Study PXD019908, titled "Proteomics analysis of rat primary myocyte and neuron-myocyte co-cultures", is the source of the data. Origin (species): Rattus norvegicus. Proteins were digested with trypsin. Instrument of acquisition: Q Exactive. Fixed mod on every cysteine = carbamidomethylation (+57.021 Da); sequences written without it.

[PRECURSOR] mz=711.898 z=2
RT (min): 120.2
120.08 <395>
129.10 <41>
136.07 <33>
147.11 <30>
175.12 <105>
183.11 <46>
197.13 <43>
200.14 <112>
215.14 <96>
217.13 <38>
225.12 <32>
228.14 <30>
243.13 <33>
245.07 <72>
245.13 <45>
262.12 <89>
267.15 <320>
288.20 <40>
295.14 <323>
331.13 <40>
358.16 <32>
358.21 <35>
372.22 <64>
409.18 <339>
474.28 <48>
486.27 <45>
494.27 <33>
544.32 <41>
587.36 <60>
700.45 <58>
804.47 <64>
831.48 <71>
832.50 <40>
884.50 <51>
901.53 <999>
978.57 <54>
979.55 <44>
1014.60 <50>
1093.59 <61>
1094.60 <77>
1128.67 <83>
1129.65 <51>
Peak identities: 175.12 y1 +R, 544.32 y4 +QLQ, 804.47 y6 +FL, 901.53 y7 +P, 1014.60 y8 +I, 1128.67 y9 +N, 295.14 b2 +FF, 409.18 b3 +N, 884.50 y7-NH3, 267.15 a2, 200.14 internal-NI-CO, 217.13 internal-PF-CO, 228.14 internal-NI, 245.13 internal-PF, 262.12 internal-FN, 358.21 internal-IPF, 486.27 internal-PFLQ, 120.08 immonium F
Peptide: FFNIPFLQLQR 0.99
Modifications: none | Elemental formula: C70H103N17O15 | Backbone bonds with an ion: 6 of 10 | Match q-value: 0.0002 | From protein: Rab-like protein 6 (Rabl6, A6JT87) | Order taken from the database: F6-L7, Q8-Q10